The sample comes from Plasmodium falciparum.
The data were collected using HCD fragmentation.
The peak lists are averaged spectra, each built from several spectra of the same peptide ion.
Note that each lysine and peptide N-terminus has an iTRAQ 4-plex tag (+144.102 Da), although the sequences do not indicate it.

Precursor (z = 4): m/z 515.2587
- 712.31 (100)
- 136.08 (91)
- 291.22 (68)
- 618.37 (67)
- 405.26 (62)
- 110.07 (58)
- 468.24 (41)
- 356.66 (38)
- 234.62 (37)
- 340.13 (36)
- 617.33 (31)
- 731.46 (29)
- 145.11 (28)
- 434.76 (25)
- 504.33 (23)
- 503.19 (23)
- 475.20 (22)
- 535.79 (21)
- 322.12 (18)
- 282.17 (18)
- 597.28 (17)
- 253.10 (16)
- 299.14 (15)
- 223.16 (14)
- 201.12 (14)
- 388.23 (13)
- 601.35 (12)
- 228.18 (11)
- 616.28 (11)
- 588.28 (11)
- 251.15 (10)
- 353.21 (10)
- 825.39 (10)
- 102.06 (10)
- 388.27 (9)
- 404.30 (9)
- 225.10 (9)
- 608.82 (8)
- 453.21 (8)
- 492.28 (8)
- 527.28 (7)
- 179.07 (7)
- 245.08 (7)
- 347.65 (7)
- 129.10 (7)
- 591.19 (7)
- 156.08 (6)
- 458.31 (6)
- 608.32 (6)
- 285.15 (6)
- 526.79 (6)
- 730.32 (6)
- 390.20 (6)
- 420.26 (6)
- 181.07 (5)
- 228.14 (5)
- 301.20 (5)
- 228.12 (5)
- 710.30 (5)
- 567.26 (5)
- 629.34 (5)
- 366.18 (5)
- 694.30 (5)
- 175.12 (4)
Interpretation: HADEDIYSDHINVNK - near certain
Modified residues: only the fixed ones; Chemical formula: C83[13C]6H136N24[15N]2O30; Share of listed intensity explained: 85%; Bond coverage: 14 of 14; Residues the ladder does not order: none
Fragment ions:
immonium E 102.06
immonium H 110.07
immonium Y 136.08
cleaved tag 145.11
internal HI-CO 223.16
internal DH-CO 225.10
internal IN 228.14
b(3)++ 234.62
internal DE 245.08
internal HI 251.15
internal DH 253.10
b(1) 282.17
y(1) 291.22
b(4)++ 299.14
internal SDH-H2O 322.12
internal SDH 340.13
b(5)-H2O++ 347.65
b(2) 353.21
b(5)++ 356.66
internal DHI 366.18
y(2)-NH3 388.23
y(2) 405.26
y(6)++ 434.76
internal SDHI 453.21
b(3) 468.24
y(7)++ 492.28
internal YSDH 503.19
y(3) 504.33
y(8)-H2O++ 526.79
y(8)-NH3++ 527.28
y(8)++ 535.79
b(4) 597.28
y(4)-NH3 601.35
y(9)-H2O++ 608.32
y(9)-NH3++ 608.82
y(9)++ 617.33
y(4) 618.37
b(5)-H2O 694.30
b(5) 712.31
y(5) 731.46
b(6) 825.39